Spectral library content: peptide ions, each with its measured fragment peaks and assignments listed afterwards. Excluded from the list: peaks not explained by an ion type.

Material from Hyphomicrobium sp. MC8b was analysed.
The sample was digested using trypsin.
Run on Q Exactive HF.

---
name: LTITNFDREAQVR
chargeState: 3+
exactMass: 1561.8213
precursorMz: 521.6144
x: [120.08, 158.09, 175.12, 187.14, 197.13, 215.14, 216.10, 274.19, 379.72, 402.24, 473.28, 510.76, 567.79, 584.32, 602.32, 618.31, 665.84, 674.85, 716.37, 725.38, 741.39, 856.42, 1003.49, 1218.58]
RelativeIntensity: [874, 141, 895, 999, 290, 356, 152, 47, 433, 55, 298, 49, 142, 44, 204, 474, 50, 564, 49, 413, 84, 186, 192, 82]
label: ["imm F", "y1-NH3", "y1", "a2", "b2-H2O", "b2", "int(TN)", "y2", "y6 2+", "y3", "y4", "y8 2+", "y9 2+", "y5-H2O", "y5", "y10 2+", "y11-H2O 2+", "y11 2+", "y12-H2O 2+", "y12 2+", "y6-NH3", "y7-NH3", "y8-NH3", "y10-NH3"]
Assignment confidence: 99%

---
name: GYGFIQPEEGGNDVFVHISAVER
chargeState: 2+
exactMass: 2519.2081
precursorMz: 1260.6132
x: [175.12, 193.10, 221.09, 227.10, 242.15, 278.11, 304.16, 318.18, 356.15, 397.19, 403.23, 425.18, 474.27, 510.27, 538.27, 561.30, 674.38, 811.44, 814.90, 910.52, 927.96, 982.98, 983.48, 1057.58, 1156.65, 1271.68, 1385.70, 1442.74, 1499.77, 1500.76, 1628.81, 1836.89, 1837.86, 1846.82, 1854.91, 1965.95, 1982.95]
RelativeIntensity: [114, 73, 82, 23, 66, 236, 54, 50, 49, 332, 48, 203, 49, 162, 129, 392, 201, 474, 23, 157, 178, 85, 134, 233, 269, 84, 49, 87, 266, 271, 131, 49, 91, 47, 999, 138, 49]
label: ["y1", "a2", "b2", "int(PE)", "int(IQ)", "b3", "y2", "int(GFI)", "int(PEE)", "a4", "y3", "b4", "y4", "a5", "b5", "y5", "y6", "y7", "y15 2+", "y8", "y17 2+", "y18-H2O 2+", "y18-NH3 2+", "y9", "y10", "y11", "y12", "y13", "y14", "y14 iso1", "y15", "y17-H2O", "y17-NH3", "b17", "y17", "y18-NH3", "y18"]
Assignment confidence: 99%

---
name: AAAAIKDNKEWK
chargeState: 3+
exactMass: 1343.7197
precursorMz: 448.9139
x: [102.06, 115.09, 129.10, 130.09, 143.08, 147.11, 159.09, 214.12, 333.19, 819.40, 947.49]
RelativeIntensity: [50, 619, 999, 232, 378, 240, 47, 76, 76, 82, 68]
label: ["imm E", "a2", "y1-H2O", "y1-NH3", "b2", "y1", "imm W", "b3", "y2", "y6", "y7"]
Assignment confidence: 99%

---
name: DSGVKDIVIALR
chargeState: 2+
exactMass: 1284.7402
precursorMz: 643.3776
x: [158.09, 175.07, 175.12, 185.06, 203.07, 228.17, 242.08, 244.13, 260.09, 271.18, 288.20, 328.19, 331.16, 342.22, 357.21, 359.16, 359.24, 464.30, 472.32, 571.39, 585.86, 684.47, 799.50, 927.60, 1026.68, 1083.68]
RelativeIntensity: [32, 45, 348, 145, 35, 30, 567, 33, 303, 34, 41, 40, 137, 50, 40, 49, 107, 115, 205, 398, 58, 519, 999, 796, 41, 34]
label: ["y1-NH3", "a2", "y1", "b2-H2O", "b2", "int(VK)", "b3-H2O", "int(KD)", "b3", "y2-NH3", "y2", "int(DIV)", "a4", "y3-NH3", "int(KDI)", "b4", "y3", "y8 2+", "y4", "y5", "y11 2+", "y6", "y7", "y8", "y9", "y10"]
Assignment confidence: 99%

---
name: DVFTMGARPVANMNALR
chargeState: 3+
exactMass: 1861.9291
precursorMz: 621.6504
x: [158.09, 169.13, 175.12, 187.11, 197.13, 215.10, 221.13, 231.11, 249.12, 271.18, 285.17, 416.20, 473.28, 604.32, 626.83, 635.34, 692.35, 700.86, 718.37, 751.39, 789.40, 815.92, 824.92, 888.46, 985.52, 1252.66]
RelativeIntensity: [83, 34, 290, 999, 29, 275, 114, 67, 86, 23, 73, 21, 57, 32, 24, 307, 25, 351, 32, 332, 104, 57, 321, 49, 550, 64]
label: ["y1-NH3", "int(PV-CO)", "y1", "a2", "int(PV)", "b2", "int(FT-CO)", "int(FT-H2O)", "int(FT)", "y2-NH3", "int(GAR)", "int(MGAR)", "y4", "y5", "y12-NH3 2+", "y12 2+", "y13-NH3 2+", "y13 2+", "y6", "y14 2+", "y7", "y15-H2O 2+", "y15 2+", "y8", "y9", "y12-NH3"]
Assignment confidence: 99%

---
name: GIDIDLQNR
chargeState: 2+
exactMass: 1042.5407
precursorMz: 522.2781
x: [84.04, 86.10, 101.07, 112.09, 143.12, 158.09, 171.11, 175.12, 201.12, 229.12, 242.15, 243.11, 272.13, 286.14, 289.16, 344.15, 357.18, 400.19, 417.22, 457.23, 513.28, 530.30, 627.33, 628.31, 645.33, 758.41, 856.42, 873.44]
RelativeIntensity: [16, 430, 15, 31, 999, 37, 234, 115, 284, 97, 20, 11, 49, 157, 35, 67, 13, 40, 64, 11, 17, 321, 11, 17, 283, 115, 20, 185]
label: ["imm Q-NH3", "imm L/I", "imm Q", "imm R-NH3", "a2", "y1-NH3", "b2", "y1", "int(ID-CO)", "int(ID)", "int(LQ)", "int(QN)", "y2-NH3", "b3", "y2", "int(DID)", "int(DLQ)", "y3-NH3", "y3", "int(IDID)", "p-H2O 2+", "y4", "b6", "y5-NH3", "y5", "y6", "y7-NH3", "y7"]
Assignment confidence: 99%